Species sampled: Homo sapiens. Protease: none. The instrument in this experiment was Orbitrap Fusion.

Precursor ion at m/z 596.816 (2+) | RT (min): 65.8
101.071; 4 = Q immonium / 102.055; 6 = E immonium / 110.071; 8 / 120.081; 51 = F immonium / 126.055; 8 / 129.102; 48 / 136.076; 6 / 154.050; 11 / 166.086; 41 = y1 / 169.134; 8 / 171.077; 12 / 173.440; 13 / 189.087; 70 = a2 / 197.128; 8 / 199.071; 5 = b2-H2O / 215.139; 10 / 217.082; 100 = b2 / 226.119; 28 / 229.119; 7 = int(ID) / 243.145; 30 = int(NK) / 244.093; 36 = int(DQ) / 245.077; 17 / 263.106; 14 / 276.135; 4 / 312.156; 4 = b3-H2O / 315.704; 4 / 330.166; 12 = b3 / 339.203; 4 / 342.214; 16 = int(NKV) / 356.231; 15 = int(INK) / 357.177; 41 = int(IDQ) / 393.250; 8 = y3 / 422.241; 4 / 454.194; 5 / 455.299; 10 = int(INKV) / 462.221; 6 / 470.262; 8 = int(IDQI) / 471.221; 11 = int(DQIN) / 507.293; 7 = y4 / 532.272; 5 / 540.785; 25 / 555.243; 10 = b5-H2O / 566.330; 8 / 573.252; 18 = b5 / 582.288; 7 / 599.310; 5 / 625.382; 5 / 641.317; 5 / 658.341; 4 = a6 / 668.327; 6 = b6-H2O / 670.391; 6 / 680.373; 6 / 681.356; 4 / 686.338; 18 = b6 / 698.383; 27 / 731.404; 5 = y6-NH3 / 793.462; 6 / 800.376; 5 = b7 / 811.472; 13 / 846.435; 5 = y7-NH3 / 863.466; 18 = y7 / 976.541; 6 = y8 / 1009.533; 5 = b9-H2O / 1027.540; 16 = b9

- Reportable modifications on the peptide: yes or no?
  Modifications to report: none.

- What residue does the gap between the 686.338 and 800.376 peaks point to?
  A gap of 114.038 fits asparagine (N), residue mass 114.043.

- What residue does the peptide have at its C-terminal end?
  Phenylalanine [F].

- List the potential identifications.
  1. SEIDQINKVF - secure, 99%

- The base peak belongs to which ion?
  m/z 217.082 corresponds to b2, i.e. the first 2 residues (SE), charge 1+.

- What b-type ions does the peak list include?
  b2, b3, b5, b6, b7 and b9.